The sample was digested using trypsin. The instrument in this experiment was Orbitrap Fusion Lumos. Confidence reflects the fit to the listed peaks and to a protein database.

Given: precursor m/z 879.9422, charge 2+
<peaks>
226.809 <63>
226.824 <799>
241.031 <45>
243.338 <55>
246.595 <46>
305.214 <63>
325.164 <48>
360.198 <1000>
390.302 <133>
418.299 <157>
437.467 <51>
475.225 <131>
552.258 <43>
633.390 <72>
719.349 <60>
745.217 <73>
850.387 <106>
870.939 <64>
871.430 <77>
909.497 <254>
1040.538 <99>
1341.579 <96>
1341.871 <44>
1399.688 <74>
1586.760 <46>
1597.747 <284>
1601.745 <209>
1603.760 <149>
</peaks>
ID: [+304.2071]-INTFEMPFN[+0.9840]GQR
How sure: firm
Modifications: a TMTpro tag on the N-terminus and deamidation on N9
Chemical formula: C72[13C]7H120N18[15N]2O23S
Intensity explained: 55%
Protein match: Heptosyltransferase (Bd2366, Q6MKM2)
Position in protein: 135-146
Precursor neutral mass: 1757.870 Da
Order taken from the database: N2-T3, F4-E5, P7-F8, G10-R12
Peak assignments:
<peaks>
226.809 <63> ?
226.824 <799> ?
241.031 <45> ?
243.338 <55> ?
246.595 <46> ?
305.214 <63> cleaved tag
325.164 <48> ?
360.198 <1000> y3
390.302 <133> a1
418.299 <157> b1
437.467 <51> ?
475.225 <131> y4
552.258 <43> ?
633.390 <72> b3
719.349 <60> y6
745.217 <73> ?
850.387 <106> y7
870.939 <64> prec-H2O 2+
871.430 <77> prec-NH3 2+
909.497 <254> b5
1040.538 <99> b6
1341.579 <96> y11
1341.871 <44> ?
1399.688 <74> b9
1586.760 <46> ?
1597.747 <284> ?
1601.745 <209> ?
1603.760 <149> ?
</peaks>